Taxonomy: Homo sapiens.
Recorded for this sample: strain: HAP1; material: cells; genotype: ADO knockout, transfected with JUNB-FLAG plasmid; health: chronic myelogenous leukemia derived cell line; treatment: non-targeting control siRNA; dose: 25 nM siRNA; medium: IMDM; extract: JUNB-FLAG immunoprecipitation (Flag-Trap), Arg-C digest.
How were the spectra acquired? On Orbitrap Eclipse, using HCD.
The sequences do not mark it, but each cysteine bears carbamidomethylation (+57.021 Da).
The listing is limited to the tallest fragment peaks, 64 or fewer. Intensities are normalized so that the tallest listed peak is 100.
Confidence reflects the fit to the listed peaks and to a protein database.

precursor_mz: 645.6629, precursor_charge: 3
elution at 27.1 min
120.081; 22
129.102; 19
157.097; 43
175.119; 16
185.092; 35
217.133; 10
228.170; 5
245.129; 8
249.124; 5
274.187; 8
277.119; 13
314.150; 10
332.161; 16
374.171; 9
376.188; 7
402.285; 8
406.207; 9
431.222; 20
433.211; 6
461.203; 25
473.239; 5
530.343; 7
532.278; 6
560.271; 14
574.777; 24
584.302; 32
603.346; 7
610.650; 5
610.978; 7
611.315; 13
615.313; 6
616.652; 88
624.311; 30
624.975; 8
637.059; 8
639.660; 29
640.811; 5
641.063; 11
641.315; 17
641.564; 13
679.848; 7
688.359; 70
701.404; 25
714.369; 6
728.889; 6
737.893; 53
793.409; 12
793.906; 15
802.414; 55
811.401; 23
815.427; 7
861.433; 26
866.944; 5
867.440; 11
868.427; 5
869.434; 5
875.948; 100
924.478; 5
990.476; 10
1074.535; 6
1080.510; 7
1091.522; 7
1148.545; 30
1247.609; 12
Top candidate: SPFEVKVGTECGNQKVR (0.99)
Molecular formula: C82H135N25O27S; Mass error: -0.6 ppm; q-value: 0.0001; Protein match: Filamin-A (FLNA, P21333); Location: 564-580; Species: Homo sapiens; Observed mass: 1933.967 Da
What each peak is:
175.119 → y1
274.187 → y2
402.285 → y3
530.343 → y4
701.404 → y6
861.433 → y7
431.222 → y7^2
990.476 → y8
1091.522 → y9
1148.545 → y10
574.777 → y10^2
1247.609 → y11
624.311 → y11^2
737.893 → y13^2
802.414 → y14^2
875.948 → y15^2
584.302 → y15^3
924.478 → y16^2
616.652 → y16^3
185.092 → b2
332.161 → b3
461.203 → b4
560.271 → b5
688.359 → b6
679.848 → y12-17^2
728.889 → y13-18^2
793.409 → y14-18^2
793.906 → y14-17^2
866.944 → y15-18^2
867.440 → y15-17^2
314.150 → b3-18
157.097 → a2
433.211 → a4
532.278 → a5
639.660 → precursor-18^3
217.133 → int(PF-28)
228.170 → int(VK)
245.129 → int(PF)
249.124 → int(FE-28)
277.119 → int(FE)
374.171 → int(PFE)
376.188 → int(FEV)
473.239 → int(PFEV)
120.081 → immonium F